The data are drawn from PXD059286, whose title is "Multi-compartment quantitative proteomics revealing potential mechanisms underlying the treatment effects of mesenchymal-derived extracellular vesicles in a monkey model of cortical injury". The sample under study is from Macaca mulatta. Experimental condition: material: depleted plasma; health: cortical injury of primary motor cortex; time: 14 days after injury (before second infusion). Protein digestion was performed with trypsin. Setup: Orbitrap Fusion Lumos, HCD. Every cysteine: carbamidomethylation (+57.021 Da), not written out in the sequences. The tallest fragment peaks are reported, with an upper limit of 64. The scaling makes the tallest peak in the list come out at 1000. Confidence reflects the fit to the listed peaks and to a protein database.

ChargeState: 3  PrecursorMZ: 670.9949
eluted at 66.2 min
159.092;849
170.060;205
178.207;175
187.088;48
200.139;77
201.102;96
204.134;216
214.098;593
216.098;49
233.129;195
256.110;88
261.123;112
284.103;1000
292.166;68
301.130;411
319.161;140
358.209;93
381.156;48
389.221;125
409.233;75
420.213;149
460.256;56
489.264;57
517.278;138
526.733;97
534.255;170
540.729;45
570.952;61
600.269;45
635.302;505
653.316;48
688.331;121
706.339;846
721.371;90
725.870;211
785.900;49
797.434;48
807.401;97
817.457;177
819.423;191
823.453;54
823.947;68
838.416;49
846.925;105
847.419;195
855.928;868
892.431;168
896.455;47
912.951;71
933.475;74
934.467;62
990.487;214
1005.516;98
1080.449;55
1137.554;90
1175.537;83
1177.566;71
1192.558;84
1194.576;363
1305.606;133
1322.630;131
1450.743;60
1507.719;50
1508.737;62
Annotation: 204.134 = y2, 319.161 = y3, 420.213 = y4, 534.255 = y5, 635.302 = y6, 706.339 = y7, 819.423 = y8, 933.475 = y9, 990.487 = y10, 1137.554 = y11, 1194.576 = y12, 1322.630 = y13, 1450.743 = y14, 725.870 = y14++, 807.401 = y15++, 855.928 = y16++, 570.952 = y16+++, 912.951 = y17++, 301.130 = b2, 1192.558 = b10, 653.316 = b11++, 688.331 = y7-H2O, 1305.606 = y13-NH3, 847.419 = y16-NH3++, 284.103 = b2-NH3, 381.156 = b3-NH3, 1175.537 = b10-NH3, 216.098 = internal TN, 233.129 = internal PY-CO, 261.123 = internal PY, 292.166 = internal YK, 389.221 = internal PYK, 517.278 = internal PYKQ, 721.371 = internal PYKQGF, 159.092 = imm(W)
Candidate: WNPYKQGFGNIATNTDGK
Certainty: firm, 99%
Modified residues: none
Theoretical neutral mass: 2009.9595 Da
Error: +1.7 ppm
Cleavages seen: 16 of 17
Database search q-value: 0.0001
Residues whose order the peaks leave open: G17-K18